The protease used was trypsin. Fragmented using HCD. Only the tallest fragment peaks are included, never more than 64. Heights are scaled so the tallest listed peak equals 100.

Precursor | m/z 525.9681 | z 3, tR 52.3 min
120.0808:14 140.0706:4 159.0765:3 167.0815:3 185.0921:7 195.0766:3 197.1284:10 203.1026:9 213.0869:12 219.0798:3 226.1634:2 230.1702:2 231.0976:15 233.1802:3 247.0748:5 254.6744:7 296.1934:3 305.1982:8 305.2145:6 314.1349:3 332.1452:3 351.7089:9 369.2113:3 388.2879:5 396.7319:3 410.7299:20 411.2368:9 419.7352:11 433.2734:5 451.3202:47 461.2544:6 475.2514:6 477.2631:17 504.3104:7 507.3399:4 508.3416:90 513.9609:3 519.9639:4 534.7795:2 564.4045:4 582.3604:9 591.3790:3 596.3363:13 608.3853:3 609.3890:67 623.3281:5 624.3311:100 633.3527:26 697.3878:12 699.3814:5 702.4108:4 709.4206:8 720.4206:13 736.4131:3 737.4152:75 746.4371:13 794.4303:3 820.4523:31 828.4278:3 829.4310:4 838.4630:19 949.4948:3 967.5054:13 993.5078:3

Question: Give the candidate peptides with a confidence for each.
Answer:
* [TMTpro]-DGFLTETGK[TMTpro], probability 99%

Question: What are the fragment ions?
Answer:
m/z 451.3202: y1
m/z 226.1634: y1²⁺
m/z 508.3416: y2
m/z 254.6744: y2²⁺
m/z 609.3890: y3
m/z 305.1982: y3²⁺
m/z 477.2631: b2
m/z 624.3311: b3
m/z 737.4152: b4
m/z 838.4630: b5
m/z 967.5054: b6
m/z 591.3790: y3-H2O
m/z 296.1934: y3-H2O²⁺
m/z 720.4206: y4-H2O
m/z 411.2368: y5-H2O²⁺
m/z 820.4523: b5-H2O
m/z 949.4948: b6-H2O
m/z 596.3363: a3
m/z 709.4206: a4
m/z 519.9639: parent-H2O³⁺
m/z 159.0765: internal TG
m/z 203.1026: internal TE-CO
m/z 213.0869: internal TE-H2O
m/z 231.0976: internal TE
m/z 314.1349: internal TET-H2O
m/z 332.1452: internal TET
m/z 120.0808: Imm-F
m/z 305.2145: intact tag
Looks chimeric with: [TMTpro]-QAEIMDMK[TMTpro], 3+, precursor 525.29. Ions: b2 504.3104, y2 582.3604, b3 633.3527, y3 697.3878, b4 746.4371, y4 828.4278